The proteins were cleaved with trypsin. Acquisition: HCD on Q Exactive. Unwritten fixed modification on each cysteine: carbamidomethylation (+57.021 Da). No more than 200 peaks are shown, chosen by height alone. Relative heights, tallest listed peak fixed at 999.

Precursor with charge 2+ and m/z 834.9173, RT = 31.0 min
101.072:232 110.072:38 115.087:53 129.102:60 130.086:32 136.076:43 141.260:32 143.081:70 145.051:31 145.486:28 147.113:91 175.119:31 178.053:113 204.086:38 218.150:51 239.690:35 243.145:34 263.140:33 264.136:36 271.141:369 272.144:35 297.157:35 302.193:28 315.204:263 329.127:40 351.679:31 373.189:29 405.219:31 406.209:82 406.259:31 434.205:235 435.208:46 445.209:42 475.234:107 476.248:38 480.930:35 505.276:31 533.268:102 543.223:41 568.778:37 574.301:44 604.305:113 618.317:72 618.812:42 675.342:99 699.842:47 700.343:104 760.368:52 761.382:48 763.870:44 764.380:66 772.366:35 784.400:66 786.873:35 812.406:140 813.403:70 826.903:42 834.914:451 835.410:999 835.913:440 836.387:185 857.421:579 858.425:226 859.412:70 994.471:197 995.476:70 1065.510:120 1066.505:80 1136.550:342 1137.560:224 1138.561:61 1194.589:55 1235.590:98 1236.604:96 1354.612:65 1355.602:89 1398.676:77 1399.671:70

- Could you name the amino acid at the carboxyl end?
  The residue is lysine (K).

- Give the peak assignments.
  857.421 [y8]; 834.914 [p^2+]; 271.141 [b3]; 1136.550 [y11]; 315.204 [y3]; 434.205 [b4]; 101.072 [Imm-Q]; 858.425 [y8 iso1]; 1137.560 [y11 iso1]; 994.471 [y9]; 812.406 [b8]; 1065.510 [y10]; 604.305 [b6]; 475.234 [y4]; 533.268 [b5]; 675.342 [b7]; 147.113 [y1]; 406.209 [a4]; 1066.505 [y10 iso1]; 1398.676 [y13]; 618.317 [y12^2+]; 1399.671 [y13 iso1]; 995.476 [y9 iso1]; 143.081 [b2]; 813.403 [b8 iso1]; 1354.612 [b13]; 1138.561 [y11 iso2]; 129.102 [y1-H2O]; 1194.589 [b12]; 115.087 [a2]; 760.368 [y7]; 218.150 [y2]; 699.842 [y13^2+]; 435.208 [b4 iso1]; 574.301 [y5]; 763.870 [y14^2+]; 136.076 [Imm-Y]; 543.223 [internal PGEVC]; 329.127 [internal CPA]; 110.072 [Imm-H]; 568.778 [y11^2+]; 272.144 [b3 iso1]; 243.145 [a3]; 263.140 [internal YV]; 130.086 [y1-NH3]; 505.276 [a5]

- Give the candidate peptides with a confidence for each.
  AAQYVAAHPGEVCPAK
Certainty: firm

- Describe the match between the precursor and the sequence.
  By calculation the m/z is 834.9118, which means an error of +6.6 ppm.

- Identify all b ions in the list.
  b2, b3, b4, b5, b6, b7, b8, b12 and b13.

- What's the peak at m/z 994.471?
  m/z 994.471 is identified as y9, representing the last 9 residues (HPGEVCPAK), charge 1+.

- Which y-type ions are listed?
  y1, y2, y3, y4, y5, y7, y8, y9, y10, y11, y12, y13 and y14.